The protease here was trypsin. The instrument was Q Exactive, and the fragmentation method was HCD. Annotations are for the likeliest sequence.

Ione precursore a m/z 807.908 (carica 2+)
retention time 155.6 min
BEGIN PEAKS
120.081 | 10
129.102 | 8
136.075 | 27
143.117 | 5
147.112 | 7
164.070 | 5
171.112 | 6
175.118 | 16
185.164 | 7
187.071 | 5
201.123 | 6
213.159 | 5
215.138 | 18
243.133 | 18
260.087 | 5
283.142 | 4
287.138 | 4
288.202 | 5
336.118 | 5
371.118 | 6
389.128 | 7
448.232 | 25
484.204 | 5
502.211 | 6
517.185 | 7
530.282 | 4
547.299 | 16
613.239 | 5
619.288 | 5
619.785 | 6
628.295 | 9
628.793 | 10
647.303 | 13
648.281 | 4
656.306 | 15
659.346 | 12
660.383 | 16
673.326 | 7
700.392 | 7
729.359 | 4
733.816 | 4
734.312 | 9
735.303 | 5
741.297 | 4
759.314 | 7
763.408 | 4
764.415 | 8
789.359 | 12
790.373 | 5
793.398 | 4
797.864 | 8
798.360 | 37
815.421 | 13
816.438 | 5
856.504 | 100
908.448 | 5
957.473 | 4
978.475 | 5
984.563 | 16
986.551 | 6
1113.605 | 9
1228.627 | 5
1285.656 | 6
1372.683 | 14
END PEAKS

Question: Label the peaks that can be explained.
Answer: 175.118 = y1, 185.164 = int VL-CO, 213.159 = int VL, 215.138 = a2, 243.133 = b2, 260.087 = int SGD, 288.202 = y2, 389.128 = int ESGD, 448.232 = y3, 484.204 = b5-H2O, 502.211 = b5, 547.299 = y4, 613.239 = b6-H2O, 660.383 = y5, 741.297 = b7-H2O, 759.314 = b7, 856.504 = y7, 984.563 = y8, 1113.605 = y9, 1228.627 = y10, 1285.656 = y11, 1372.683 = y12

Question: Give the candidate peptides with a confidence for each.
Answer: LESGDEQPVLVC[Carbamidomethyl]LR - 0.99

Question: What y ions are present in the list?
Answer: y1, y2, y3, y4, y5, y7, y8, y9, y10, y11 and y12.